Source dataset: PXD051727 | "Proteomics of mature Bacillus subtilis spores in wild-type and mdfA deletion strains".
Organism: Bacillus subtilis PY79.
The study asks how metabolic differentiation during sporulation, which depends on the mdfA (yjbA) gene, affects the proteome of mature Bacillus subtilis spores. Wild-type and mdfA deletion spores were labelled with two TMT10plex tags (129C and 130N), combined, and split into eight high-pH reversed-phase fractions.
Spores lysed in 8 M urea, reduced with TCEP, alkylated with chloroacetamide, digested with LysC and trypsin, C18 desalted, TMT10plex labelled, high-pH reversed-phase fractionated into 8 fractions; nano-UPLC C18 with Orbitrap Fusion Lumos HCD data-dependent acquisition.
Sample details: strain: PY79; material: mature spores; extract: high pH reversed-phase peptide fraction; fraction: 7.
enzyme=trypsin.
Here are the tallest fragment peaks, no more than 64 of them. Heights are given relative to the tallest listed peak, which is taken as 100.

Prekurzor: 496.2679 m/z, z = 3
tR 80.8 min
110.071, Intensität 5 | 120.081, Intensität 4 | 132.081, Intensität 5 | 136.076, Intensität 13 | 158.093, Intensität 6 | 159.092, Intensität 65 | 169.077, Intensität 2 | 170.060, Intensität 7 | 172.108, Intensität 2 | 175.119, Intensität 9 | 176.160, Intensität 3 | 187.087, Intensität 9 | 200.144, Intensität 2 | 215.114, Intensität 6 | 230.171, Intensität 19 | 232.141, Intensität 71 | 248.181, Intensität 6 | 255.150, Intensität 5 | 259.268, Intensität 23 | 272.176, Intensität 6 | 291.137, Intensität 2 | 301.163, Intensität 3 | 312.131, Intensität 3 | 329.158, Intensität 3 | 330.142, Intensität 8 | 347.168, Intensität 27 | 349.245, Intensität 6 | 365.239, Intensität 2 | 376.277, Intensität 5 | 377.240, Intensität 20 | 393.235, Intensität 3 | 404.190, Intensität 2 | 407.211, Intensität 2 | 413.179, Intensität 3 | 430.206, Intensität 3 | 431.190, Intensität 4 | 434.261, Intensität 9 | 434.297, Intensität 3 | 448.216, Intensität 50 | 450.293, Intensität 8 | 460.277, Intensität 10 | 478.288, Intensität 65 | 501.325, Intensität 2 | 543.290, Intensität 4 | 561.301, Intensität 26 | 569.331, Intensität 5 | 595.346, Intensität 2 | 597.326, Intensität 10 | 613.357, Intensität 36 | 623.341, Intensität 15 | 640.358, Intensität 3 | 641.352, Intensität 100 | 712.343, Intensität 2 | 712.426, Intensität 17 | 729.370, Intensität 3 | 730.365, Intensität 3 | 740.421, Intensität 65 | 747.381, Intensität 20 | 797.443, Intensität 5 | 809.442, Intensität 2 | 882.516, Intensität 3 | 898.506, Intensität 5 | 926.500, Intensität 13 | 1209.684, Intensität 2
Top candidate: (tmt)-FTYVWLTN(deam)GR [very high]
Modified residues: a TMT 6/10/11-plex tag on the N-terminus and deamidation on N8
Chemical formula: C68[13C]4H104N15[15N]O18
Explained intensity: 82%
Bonds covered: 9 of 9
Precursor neutral mass: 1485.782 Da
Residues the ladder does not order: none
Peak annotations:
110.071, Intensität 5 = ? | 120.081, Intensität 4 = imm. F | 132.081, Intensität 5 = ? | 136.076, Intensität 13 = imm. Y | 158.093, Intensität 6 = y1-NH3 | 159.092, Intensität 65 = imm. W | 169.077, Intensität 2 = ? | 170.060, Intensität 7 = ? | 172.108, Intensität 2 = ? | 175.119, Intensität 9 = y1 | 176.160, Intensität 3 = ? | 187.087, Intensität 9 = ? | 200.144, Intensität 2 = ? | 215.114, Intensität 6 = y2-NH3 | 230.171, Intensität 19 = tag ion | 232.141, Intensität 71 = y2 | 248.181, Intensität 6 = ? | 255.150, Intensität 5 = ? | 259.268, Intensität 23 = ? | 272.176, Intensität 6 = ? | 291.137, Intensität 2 = ? | 301.163, Intensität 3 = ? | 312.131, Intensität 3 = ? | 329.158, Intensität 3 = y3-H2O | 330.142, Intensität 8 = y3-NH3 | 347.168, Intensität 27 = y3 | 349.245, Intensität 6 = a1 | 365.239, Intensität 2 = ? | 376.277, Intensität 5 = ? | 377.240, Intensität 20 = b1 | 393.235, Intensität 3 = ? | 404.190, Intensität 2 = ? | 407.211, Intensität 2 = ? | 413.179, Intensität 3 = ? | 430.206, Intensität 3 = y4-H2O | 431.190, Intensität 4 = y4-NH3 | 434.261, Intensität 9 = ? | 434.297, Intensität 3 = ? | 448.216, Intensität 50 = y4 | 450.293, Intensität 8 = a2 | 460.277, Intensität 10 = b2-H2O | 478.288, Intensität 65 = b2 | 501.325, Intensität 2 = ? | 543.290, Intensität 4 = y5-H2O | 561.301, Intensität 26 = y5 | 569.331, Intensität 5 = ? | 595.346, Intensität 2 = ? | 597.326, Intensität 10 = ? | 613.357, Intensität 36 = a3 | 623.341, Intensität 15 = b3-H2O | 640.358, Intensität 3 = ? | 641.352, Intensität 100 = b3 | 712.343, Intensität 2 = ? | 712.426, Intensität 17 = a4 | 729.370, Intensität 3 = y6-H2O | 730.365, Intensität 3 = ? | 740.421, Intensität 65 = b4 | 747.381, Intensität 20 = y6 | 797.443, Intensität 5 = ? | 809.442, Intensität 2 = ? | 882.516, Intensität 3 = ? | 898.506, Intensität 5 = a5 | 926.500, Intensität 13 = b5 | 1209.684, Intensität 2 = ?